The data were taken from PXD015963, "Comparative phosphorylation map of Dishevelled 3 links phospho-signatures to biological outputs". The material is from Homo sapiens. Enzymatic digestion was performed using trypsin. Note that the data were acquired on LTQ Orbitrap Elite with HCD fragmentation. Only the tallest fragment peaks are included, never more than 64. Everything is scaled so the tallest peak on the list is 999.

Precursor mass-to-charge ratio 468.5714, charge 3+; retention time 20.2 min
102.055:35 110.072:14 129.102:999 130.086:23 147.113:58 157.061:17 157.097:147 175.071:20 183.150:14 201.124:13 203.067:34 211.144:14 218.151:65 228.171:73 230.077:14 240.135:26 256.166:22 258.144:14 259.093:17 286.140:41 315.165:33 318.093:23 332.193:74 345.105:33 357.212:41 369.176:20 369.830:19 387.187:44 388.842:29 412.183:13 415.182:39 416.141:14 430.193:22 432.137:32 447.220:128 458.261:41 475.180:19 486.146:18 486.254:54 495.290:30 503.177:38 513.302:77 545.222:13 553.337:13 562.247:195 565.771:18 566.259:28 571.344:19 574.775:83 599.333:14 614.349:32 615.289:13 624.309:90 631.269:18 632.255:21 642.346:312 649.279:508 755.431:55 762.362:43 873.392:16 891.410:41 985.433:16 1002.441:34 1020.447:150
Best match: GVVKEEISDDNAK
Confidence in the match: 99%
Formula: C58H98N16O24
Calculated mass: 1402.6940 Da
Error: -1.2 ppm
Intensity explained: 91%
Bonds covered: 11 of 12
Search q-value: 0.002
Protein match: Segment polarity protein dishevelled homolog DVL-3 (DVL3, Q92997)
Position in protein: 54-66
Organism: Homo sapiens
Peptide ends: one end was not made by the enzyme
What each peak is: y1 147.113, y2 218.151, y3 332.193, y4 447.220, y5 562.247, y6 649.279, y7 762.362, y8 891.410, y9 1020.447, y10^2 574.775, y11^2 624.309, b2 157.097, b3 256.166, b5 513.302, b6 642.346, b7 755.431, y1-NH3 130.086, y2-NH3 201.124, y3-NH3 315.165, y4-NH3 430.193, y5-NH3 545.222, y6-H2O 631.269, y6-NH3 632.255, y8-H2O 873.392, y9-H2O 1002.441, y10-H2O^2 565.771, y10-NH3^2 566.259, b5-H2O 495.290, a2 129.102, a3 228.171, a6 614.349, SD-CO internal 175.071, SD internal 203.067, DN internal 230.077, KE-H2O internal 240.135, KE internal 258.144, EE internal 259.093, SDD internal 318.093, DDN internal 345.105, VKE internal 357.212, KEE-H2O internal 369.176, KEE internal 387.187, DDNA internal 416.141, SDDN internal 432.137, VKEE internal 486.254, Imm-E 102.055